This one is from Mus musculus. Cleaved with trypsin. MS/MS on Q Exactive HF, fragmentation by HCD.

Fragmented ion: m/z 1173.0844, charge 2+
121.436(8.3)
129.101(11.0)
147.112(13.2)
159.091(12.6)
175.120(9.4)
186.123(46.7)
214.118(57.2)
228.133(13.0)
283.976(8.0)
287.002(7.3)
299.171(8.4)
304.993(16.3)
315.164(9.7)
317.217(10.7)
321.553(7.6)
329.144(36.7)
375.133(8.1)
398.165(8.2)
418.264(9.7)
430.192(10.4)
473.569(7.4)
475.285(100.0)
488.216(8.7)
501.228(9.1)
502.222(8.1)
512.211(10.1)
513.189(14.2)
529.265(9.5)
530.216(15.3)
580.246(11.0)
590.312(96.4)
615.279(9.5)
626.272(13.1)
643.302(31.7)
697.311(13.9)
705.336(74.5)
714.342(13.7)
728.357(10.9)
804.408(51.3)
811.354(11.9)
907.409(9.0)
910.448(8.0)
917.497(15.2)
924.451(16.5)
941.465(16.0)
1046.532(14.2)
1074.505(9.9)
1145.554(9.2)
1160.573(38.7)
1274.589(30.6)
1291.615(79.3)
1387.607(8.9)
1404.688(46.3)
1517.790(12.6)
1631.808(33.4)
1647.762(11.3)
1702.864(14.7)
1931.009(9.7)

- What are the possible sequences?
  NVDSNLANLIMNEIVDN(+0.98)GTAVK (prob. 99%)

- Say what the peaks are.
  - 129.101: y1-18
- 147.112: y1
- 186.123: a2
- 214.118: b2
- 228.133: internal NL
- 299.171: internal NLA
- 315.164: internal SNL
- 317.217: y3
- 329.144: b3
- 375.133: internal MNE
- 398.165: b4-18
- 418.264: y4
- 430.192: internal DSNL
- 475.285: y5
- 488.216: internal IMNE
- 502.222: a5
- 512.211: b5-18
- 513.189: b5-17
- 530.216: b5
- 590.312: y6
- 626.272: b6-17
- 643.302: b6
- 697.311: b7-17
- 705.336: y7
- 714.342: b7
- 804.408: y8
- 811.354: b8-17
- 917.497: y9
- 941.465: b9
- 1046.532: y10
- 1160.573: y11
- 1274.589: y12-17
- 1291.615: y12
- 1404.688: y13
- 1517.790: y14
- 1702.864: y16